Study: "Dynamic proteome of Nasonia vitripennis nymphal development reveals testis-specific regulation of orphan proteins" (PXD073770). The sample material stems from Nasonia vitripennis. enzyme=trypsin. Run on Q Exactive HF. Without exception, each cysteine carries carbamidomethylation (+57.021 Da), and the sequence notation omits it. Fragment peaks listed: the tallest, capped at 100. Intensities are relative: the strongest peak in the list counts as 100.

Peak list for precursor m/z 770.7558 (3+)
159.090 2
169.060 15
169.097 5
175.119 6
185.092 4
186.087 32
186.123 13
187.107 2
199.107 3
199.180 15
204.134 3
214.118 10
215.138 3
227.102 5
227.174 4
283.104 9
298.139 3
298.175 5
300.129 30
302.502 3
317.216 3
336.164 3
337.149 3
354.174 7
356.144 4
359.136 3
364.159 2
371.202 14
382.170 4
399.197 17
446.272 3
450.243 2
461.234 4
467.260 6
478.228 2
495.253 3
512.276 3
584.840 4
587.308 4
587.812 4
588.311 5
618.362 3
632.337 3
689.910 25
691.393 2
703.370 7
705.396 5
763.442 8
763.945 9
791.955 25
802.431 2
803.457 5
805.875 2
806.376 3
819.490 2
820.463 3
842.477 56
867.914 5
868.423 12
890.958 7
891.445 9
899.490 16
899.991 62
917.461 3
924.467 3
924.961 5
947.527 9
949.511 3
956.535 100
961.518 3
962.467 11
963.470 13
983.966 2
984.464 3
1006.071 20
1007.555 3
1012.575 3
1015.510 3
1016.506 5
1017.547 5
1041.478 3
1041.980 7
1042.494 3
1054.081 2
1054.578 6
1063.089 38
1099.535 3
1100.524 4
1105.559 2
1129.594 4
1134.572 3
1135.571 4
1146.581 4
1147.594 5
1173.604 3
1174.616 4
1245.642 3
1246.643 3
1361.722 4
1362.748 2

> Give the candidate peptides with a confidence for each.
- GQNVLDTGFPIRIPVGAETLGR, probability 99%

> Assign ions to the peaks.
169.060 -> b2-NH3, 175.119 -> y1, 186.087 -> b2, 186.123 -> int NV-CO, 214.118 -> int NV, 215.138 -> int TL, 283.104 -> b3-NH3, 300.129 -> b3, 371.202 -> a4, 382.170 -> b4-NH3, 399.197 -> b4, 446.272 -> y4, 495.253 -> b5-NH3, 512.276 -> b5, 584.840 -> y11 2+, 689.910 -> y13 2+, 703.370 -> y7, 763.442 -> y14 2+, 763.945 -> y14 2+ 13C, 791.955 -> y15 2+, 802.431 -> y8, 842.477 -> y16 2+, 899.490 -> y9, 899.991 -> y17 2+, 947.527 -> y18-H2O 2+, 956.535 -> y18 2+, 1006.071 -> y19 2+, 1012.575 -> y10, 1054.081 -> y20-H2O 2+, 1054.578 -> y20-NH3 2+, 1063.089 -> y20 2+

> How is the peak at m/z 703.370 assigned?
The peak at m/z 703.370 is assigned to y7, which represents the last 7 residues (GAETLGR), charge 1+.

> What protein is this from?
ATP synthase subunit beta (A0A7M6UFJ1), residues 113 to 134.